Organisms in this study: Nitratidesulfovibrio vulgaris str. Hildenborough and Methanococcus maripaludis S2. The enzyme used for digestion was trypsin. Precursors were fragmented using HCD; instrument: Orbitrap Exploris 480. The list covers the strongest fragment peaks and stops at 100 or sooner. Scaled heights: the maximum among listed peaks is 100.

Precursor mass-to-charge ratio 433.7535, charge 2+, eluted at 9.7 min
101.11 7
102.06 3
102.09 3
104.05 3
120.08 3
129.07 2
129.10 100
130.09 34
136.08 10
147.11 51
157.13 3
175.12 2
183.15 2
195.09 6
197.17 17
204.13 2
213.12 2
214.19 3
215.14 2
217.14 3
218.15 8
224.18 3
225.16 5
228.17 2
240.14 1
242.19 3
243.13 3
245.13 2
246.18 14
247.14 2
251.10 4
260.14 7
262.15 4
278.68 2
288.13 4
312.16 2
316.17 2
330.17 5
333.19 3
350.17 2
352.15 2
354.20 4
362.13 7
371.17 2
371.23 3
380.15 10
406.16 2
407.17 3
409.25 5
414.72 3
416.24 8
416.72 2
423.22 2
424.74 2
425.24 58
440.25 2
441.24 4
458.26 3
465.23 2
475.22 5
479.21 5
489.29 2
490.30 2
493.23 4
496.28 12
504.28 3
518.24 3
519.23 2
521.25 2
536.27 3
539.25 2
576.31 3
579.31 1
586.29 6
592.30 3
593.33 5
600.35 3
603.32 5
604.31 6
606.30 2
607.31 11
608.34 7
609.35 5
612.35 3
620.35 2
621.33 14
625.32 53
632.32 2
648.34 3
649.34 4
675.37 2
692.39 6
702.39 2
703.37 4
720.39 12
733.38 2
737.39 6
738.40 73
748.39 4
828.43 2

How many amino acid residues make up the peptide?
The peptide has 7 residues.

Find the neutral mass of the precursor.
Computed: 865.492 Da. Method: (m/z − 1.00728) × 2.

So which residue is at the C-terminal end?
Lysine, i.e. K.

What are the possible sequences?
1. KIESYVK: 99%

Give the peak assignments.
147.11: y1, 246.18: y2, 409.25: y3, 496.28: y4, 625.32: y5, 738.40: y6, 242.19: b2, 371.23: b3, 458.26: b4, 621.33: b5, 720.39: b6, 129.10: y1-H2O, 130.09: y1-NH3, 228.17: y2-H2O, 607.31: y5-H2O, 224.18: b2-H2O, 225.16: b2-NH3, 354.20: b3-NH3, 440.25: b4-H2O, 441.24: b4-NH3, 603.32: b5-H2O, 702.39: b6-H2O, 703.37: b6-NH3, 101.11: a1, 214.19: a2, 425.24: precursor-NH3++, 215.14: IE-CO internal, 243.13: IE internal, 251.10: SY internal, 312.16: IES-H2O internal, 330.17: IES internal, 350.17: SYV internal, 362.13: ESY-H2O internal, 380.15: ESY internal, 479.21: ESYV internal, 493.23: IESY internal, 102.06: E immonium, 136.08: Y immonium

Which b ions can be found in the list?
b2, b3, b4, b5 and b6.

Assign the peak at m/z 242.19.
At m/z 242.19: b2, corresponding to the first 2 residues (KI), charge 1+.

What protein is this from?
Radical SAM core domain-containing protein (MMP0017, Q6M1A0, Methanococcus maripaludis), residues 336 to 342.

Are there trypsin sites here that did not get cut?
Uncut after K1; total 1.